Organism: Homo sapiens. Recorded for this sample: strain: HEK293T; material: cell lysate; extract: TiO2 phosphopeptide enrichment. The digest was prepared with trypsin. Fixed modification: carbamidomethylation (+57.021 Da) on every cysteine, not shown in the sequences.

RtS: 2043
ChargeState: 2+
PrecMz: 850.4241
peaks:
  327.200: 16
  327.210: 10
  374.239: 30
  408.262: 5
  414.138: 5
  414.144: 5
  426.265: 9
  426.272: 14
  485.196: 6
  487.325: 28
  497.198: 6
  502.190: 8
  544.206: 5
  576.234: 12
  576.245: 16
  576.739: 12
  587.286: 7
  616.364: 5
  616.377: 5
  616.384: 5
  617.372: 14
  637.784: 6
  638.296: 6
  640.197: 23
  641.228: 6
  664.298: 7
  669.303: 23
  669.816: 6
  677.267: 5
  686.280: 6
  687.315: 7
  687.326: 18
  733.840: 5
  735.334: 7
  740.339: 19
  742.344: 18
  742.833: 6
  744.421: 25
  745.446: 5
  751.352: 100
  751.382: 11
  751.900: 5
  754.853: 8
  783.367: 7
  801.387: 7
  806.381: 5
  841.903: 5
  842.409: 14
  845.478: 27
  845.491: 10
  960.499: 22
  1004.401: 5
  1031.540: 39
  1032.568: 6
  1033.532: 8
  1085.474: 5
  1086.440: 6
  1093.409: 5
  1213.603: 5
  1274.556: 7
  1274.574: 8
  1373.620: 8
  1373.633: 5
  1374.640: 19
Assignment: VVQVY(ph)ADTQEINLK
Match probability: 0.99
Elemental formula: C72H119N18O27P | Calculated mass: 1698.8230 Da | Error: +6.3 ppm | Intensity explained: 55% | Bond coverage: 10 of 13 | Protein match: E3 ubiquitin-protein ligase TRIM33 (TRIM33, Q9UPN9) | Residues: 1044-1057 | Observed mass: 1698.834 Da | Residues whose order the peaks leave open: N12-K14
Interpreted peaks: 374.239 is y3, 487.325 is y4, 616.364 is y5, 744.421 is y6, 845.478 is y7, 960.499 is y8, 1031.540 is y9, 1274.574 is y10, 637.784 is y10²⁺, 1373.633 is y11, 687.326 is y11²⁺, 751.352 is y12²⁺, 327.200 is b3, 426.272 is b4, 669.303 is b5, 740.339 is b6, 742.344 is y12-H2O²⁺, 742.833 is y12-NH3²⁺, 408.262 is b4-H2O, 841.903 is parent-NH3²⁺, 414.144 is internal-VY(ph)A